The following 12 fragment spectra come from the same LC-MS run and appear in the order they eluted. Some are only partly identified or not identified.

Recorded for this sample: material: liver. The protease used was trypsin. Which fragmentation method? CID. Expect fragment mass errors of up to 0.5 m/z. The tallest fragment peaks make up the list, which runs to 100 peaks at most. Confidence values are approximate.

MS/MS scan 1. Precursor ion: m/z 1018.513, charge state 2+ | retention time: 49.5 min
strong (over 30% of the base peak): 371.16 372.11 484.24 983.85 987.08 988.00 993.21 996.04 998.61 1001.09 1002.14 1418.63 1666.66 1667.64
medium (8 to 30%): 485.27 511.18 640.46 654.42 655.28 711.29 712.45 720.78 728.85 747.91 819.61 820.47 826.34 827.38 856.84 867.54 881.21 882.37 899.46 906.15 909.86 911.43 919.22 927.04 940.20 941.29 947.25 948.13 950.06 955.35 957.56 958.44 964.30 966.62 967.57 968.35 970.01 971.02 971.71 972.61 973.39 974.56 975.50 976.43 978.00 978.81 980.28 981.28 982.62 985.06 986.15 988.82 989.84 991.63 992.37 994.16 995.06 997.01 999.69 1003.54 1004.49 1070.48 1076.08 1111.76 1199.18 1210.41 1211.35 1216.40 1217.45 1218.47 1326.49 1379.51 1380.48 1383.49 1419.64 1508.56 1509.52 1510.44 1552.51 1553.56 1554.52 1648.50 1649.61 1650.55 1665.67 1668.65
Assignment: TQVTVQYM[+15.9949]QDN[+0.9840]GAVIPVR
Assignment confidence: more likely than not, 75%
Other candidates: anything else, less likely, 25%
Precursor neutral mass: 2035.011 Da
Fragment assignments: 371.16 -> y3, 484.24 -> y4, 820.47 -> b7, 826.34 -> y8, 1665.67 -> b15, 1552.51 -> b14, 827.38 -> y8 iso1, 1210.41 -> b10, 1379.51 -> y12, 511.18 -> b5-H2O, 711.29 -> y7, 1216.40 -> y11, 654.42 -> y6

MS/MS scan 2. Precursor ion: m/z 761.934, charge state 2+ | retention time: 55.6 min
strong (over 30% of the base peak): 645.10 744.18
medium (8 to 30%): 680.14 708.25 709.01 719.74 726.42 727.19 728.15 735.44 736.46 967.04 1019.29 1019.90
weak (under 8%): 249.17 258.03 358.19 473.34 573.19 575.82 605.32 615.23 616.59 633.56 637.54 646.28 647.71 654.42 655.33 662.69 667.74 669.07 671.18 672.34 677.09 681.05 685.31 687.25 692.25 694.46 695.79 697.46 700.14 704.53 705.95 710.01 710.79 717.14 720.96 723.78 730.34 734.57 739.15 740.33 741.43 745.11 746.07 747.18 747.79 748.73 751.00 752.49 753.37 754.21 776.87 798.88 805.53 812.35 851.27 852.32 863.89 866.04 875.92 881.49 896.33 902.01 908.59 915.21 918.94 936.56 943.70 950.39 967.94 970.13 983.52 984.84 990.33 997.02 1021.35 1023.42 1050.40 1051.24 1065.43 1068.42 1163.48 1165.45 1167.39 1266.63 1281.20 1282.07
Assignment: [+57.0215]-LSSLDVVHAALVNK
Assignment confidence: less likely, 35%
Other candidates: anything else, more likely than not, 65%
Precursor neutral mass: 1521.853 Da
Fragment assignments: 735.44 -> y7-NH3, 752.49 -> y7, 672.34 -> b6, 615.23 -> y6, 654.42 -> b6-H2O, 908.59 -> b8, 573.19 -> b5, 473.34 -> y4

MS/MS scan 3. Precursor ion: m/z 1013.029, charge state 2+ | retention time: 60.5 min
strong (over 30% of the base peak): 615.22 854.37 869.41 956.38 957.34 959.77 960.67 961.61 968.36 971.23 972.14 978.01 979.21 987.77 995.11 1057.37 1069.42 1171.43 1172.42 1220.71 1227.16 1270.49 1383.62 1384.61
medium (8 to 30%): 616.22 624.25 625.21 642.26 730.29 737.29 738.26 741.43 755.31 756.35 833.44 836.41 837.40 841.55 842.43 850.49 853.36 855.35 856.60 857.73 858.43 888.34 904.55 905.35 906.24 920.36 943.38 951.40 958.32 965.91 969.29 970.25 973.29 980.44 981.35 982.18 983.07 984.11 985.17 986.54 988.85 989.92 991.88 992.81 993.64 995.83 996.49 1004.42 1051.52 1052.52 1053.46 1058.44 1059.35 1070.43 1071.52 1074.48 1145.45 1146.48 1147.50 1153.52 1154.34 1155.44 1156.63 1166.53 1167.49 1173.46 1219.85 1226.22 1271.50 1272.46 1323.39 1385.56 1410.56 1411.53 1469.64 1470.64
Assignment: no reliable match
Precursor neutral mass: 2024.043 Da

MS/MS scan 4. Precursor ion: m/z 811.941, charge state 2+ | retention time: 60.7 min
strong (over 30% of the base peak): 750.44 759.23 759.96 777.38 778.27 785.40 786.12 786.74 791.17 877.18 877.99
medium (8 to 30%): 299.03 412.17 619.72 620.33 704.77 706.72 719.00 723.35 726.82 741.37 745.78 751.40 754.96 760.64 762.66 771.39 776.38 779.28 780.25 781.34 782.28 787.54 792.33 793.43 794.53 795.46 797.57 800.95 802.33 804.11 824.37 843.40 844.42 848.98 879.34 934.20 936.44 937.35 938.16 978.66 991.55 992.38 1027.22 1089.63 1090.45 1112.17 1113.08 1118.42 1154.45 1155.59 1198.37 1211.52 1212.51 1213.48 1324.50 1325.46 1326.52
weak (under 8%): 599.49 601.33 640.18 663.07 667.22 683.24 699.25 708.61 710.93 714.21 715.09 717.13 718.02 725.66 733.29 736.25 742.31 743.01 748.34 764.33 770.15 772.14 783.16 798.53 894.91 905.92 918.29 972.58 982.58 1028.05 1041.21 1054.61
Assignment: unassigned
Precursor neutral mass: 1621.867 Da

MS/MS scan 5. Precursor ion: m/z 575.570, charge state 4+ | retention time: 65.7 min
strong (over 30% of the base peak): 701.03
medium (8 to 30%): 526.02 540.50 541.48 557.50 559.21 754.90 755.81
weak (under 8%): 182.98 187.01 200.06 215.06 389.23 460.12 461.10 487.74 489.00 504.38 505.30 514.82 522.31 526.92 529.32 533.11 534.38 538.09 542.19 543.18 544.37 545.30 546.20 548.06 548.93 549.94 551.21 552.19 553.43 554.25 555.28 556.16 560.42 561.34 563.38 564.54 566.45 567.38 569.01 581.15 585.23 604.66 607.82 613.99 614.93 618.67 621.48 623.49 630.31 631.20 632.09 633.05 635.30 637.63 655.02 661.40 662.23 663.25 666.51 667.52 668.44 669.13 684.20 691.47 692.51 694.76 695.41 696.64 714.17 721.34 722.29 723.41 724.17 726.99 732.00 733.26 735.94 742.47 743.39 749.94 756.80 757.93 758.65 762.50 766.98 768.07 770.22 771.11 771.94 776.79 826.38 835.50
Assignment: none found
Precursor neutral mass: 2298.251 Da

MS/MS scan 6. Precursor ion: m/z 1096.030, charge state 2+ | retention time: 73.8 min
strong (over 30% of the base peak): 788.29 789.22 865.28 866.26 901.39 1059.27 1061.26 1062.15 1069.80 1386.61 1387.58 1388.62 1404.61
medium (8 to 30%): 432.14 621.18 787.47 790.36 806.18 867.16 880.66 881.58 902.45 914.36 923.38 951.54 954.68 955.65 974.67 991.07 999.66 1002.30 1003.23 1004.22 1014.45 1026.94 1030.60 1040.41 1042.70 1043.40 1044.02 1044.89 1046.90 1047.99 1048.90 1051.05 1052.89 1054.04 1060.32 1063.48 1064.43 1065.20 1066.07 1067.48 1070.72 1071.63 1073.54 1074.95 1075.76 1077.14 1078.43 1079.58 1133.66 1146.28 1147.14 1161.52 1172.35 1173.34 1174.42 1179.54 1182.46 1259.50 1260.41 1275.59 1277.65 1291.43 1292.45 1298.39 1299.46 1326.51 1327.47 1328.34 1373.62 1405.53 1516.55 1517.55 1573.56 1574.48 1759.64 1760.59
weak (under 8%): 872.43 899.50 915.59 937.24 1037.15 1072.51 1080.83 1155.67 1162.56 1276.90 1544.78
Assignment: [+57.0215]-FNIWGGSLSLGHPFGATGC[+57.0215]R
Assignment confidence: more likely than not, 70%
Other candidates: anything else, less likely, 30%
Precursor neutral mass: 2190.045 Da
Fragment assignments: 865.28 -> y8, 866.26 -> y8 iso1, 1059.27 -> y10, 1326.51 -> b12, 1060.32 -> y10 iso1, 1327.47 -> b12 iso1, 1002.30 -> y9 or b9-NH3, 1516.55 -> y15, 1259.50 -> y12, 1172.35 -> y11, 914.36 -> b8-H2O, 432.14 -> b3, 1573.56 -> y16, 1760.59 -> y17 iso1, 621.18 -> y6, 787.47 -> y16^2, 1574.48 -> y16 iso1, 1517.55 -> y15 iso1, 1759.64 -> y17, 937.24 -> y18^2

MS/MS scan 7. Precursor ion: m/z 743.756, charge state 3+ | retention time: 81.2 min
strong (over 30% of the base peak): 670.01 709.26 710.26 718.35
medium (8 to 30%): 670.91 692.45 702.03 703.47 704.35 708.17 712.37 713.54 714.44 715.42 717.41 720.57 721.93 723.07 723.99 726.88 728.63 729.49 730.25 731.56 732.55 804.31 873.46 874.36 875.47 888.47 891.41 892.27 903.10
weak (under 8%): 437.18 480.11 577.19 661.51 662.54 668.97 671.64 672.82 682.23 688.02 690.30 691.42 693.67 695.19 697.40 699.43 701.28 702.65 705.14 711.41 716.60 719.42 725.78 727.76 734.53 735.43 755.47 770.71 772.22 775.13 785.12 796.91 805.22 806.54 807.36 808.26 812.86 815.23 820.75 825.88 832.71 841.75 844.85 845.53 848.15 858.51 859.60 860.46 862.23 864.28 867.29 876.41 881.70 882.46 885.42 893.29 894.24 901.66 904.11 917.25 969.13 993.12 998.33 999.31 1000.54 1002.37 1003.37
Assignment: no reliable match
Precursor neutral mass: 2228.246 Da

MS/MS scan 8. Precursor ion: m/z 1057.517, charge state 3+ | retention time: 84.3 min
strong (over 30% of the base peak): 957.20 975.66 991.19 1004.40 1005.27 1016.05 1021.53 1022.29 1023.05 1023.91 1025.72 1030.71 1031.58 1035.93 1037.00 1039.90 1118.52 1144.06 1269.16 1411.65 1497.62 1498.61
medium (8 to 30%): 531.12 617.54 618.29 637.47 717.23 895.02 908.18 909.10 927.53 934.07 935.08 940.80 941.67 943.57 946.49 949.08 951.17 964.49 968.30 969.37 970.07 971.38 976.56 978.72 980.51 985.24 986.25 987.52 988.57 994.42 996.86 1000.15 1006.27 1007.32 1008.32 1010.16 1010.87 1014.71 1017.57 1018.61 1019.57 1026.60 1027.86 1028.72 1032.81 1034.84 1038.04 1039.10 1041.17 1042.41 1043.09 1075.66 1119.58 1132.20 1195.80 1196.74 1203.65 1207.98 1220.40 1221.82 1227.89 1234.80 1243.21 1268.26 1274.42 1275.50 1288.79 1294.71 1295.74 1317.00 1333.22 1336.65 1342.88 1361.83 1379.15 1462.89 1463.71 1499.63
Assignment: VFSN[+0.9840]GEGTDINFWIQAGVPGASLRDDLYK
Assignment confidence: less likely, 35%
Other candidates: anything else, more likely than not, 65%
Precursor neutral mass: 3169.529 Da
Fragment assignments: 1037.00 -> b20-H2O^2, 975.66 -> y27^3, 1021.53 -> b10, 1017.57 -> b19^2, 1462.89 -> y27^2, 1132.20 -> y20^2, 1333.22 -> y24^2, 1234.80 -> y11, 618.29 -> b6-NH3 or y11^2, 1075.66 -> y19^2, 1361.83 -> y25^2

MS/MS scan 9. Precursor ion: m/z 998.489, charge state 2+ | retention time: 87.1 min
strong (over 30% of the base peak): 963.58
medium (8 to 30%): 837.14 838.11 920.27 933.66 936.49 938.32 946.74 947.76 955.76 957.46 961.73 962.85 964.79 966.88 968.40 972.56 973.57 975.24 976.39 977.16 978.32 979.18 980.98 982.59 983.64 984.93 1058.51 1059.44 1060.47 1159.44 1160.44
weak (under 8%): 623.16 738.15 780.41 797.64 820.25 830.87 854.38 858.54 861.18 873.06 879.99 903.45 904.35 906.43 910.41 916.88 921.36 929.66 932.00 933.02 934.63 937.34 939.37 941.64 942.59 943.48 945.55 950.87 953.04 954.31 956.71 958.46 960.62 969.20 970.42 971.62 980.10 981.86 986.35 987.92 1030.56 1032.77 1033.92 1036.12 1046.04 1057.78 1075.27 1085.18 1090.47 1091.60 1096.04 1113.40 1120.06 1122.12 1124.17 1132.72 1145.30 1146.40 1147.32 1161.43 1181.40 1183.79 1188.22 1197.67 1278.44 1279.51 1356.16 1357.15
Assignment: [+57.0215]-DYTGEDVTPENFLAVLR
Assignment confidence: about even, 40%
Other candidates: anything else, about even, 60%
Precursor neutral mass: 1994.963 Da
Fragment assignments: 1058.51 -> y9, 1159.44 -> y10, 938.32 -> b8, 837.14 -> b7, 920.27 -> b8-H2O, 1146.40 -> b10-H2O, 939.37 -> b8 iso1, 921.36 -> b8-H2O iso1, 1278.44 -> b11, 738.15 -> b6, 1279.51 -> b11 iso1, 1147.32 -> b10-H2O iso1, 623.16 -> b5

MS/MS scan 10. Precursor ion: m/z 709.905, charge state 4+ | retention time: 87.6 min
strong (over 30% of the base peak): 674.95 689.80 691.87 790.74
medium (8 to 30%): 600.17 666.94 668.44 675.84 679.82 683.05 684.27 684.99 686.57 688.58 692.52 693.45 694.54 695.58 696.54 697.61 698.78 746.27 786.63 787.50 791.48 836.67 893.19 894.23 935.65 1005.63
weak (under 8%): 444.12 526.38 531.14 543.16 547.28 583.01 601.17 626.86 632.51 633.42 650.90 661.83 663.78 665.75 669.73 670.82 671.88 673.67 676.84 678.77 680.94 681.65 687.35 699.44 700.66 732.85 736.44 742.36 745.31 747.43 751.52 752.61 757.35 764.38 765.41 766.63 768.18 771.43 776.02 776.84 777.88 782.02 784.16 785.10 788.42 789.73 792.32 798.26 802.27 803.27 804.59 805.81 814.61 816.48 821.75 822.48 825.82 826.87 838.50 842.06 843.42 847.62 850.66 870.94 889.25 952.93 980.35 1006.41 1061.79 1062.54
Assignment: VLRYEGFFGLYRGLLPQLLGVAPEK as its M+1 isotope
Assignment confidence: less likely, 30%
Other candidates: anything else, more likely than not, 70%
Precursor neutral mass: 2835.591 Da (M+1 peak)
Fragment assignments: 893.19 -> b15^2, 746.27 -> y14^2 or b19^3, 600.17 -> y6, 836.67 -> b14^2, 1005.63 -> b17^2, 601.17 -> y6 iso1

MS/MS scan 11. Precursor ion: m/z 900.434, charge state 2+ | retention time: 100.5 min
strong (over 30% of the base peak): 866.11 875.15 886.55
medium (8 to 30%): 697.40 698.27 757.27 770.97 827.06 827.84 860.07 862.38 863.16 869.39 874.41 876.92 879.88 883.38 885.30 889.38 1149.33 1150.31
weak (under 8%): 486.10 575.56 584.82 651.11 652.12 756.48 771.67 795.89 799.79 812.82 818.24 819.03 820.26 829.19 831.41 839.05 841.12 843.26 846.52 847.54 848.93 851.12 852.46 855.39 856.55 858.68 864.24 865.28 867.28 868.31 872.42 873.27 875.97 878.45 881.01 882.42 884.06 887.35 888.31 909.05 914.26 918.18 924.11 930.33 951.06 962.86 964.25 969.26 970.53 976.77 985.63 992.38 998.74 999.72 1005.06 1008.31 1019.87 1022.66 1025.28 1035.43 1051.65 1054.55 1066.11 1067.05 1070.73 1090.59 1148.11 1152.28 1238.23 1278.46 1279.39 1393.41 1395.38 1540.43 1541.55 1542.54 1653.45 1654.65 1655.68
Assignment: [+57.0215]-FADEFNRLVEDFLQ
Assignment confidence: less likely, 35%
Other candidates: anything else, more likely than not, 65%
Precursor neutral mass: 1798.853 Da
Fragment assignments: 770.97 -> b12^2, 863.16 -> y7, 697.40 -> b11^2, 1149.33 -> b9, 1150.31 -> b9 iso1, 846.52 -> y7-NH3, 864.24 -> y7 iso1, 847.54 -> y7-NH3 iso1

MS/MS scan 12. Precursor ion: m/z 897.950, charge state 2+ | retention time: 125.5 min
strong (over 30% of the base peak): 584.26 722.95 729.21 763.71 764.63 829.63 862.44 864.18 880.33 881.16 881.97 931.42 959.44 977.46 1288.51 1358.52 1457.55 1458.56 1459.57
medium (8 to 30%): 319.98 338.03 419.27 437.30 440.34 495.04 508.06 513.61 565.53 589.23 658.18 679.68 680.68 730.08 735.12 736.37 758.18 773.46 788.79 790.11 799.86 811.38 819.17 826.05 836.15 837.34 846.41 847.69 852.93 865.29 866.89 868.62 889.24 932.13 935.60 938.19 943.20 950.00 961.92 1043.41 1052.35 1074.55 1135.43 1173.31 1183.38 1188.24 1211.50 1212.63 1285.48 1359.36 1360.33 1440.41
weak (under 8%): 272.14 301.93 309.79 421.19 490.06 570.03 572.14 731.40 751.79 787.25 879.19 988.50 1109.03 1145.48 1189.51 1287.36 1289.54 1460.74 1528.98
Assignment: [+57.0215]-DINLASFIEQVAVSMT
Assignment confidence: more likely than not, 70%
Other candidates: anything else, less likely, 30%
Precursor neutral mass: 1793.885 Da
Fragment assignments: 1458.56 -> b13 iso1, 1457.55 -> b13, 864.18 -> y8, 931.42 -> b8, 1358.52 -> b12, 977.46 -> y9, 584.26 -> b5, 319.98 -> y3-H2O, 508.06 -> y5, 338.03 -> y3, 589.23 -> y6-H2O, 865.29 -> y8 iso1, 735.12 -> y7, 1211.50 -> y11, 495.04 -> b4-H2O, 437.30 -> y4, 1359.36 -> b12 iso1, 1043.41 -> b9-NH3, 1212.63 -> y11 iso1, 490.06 -> y5-H2O, 1287.36 -> b11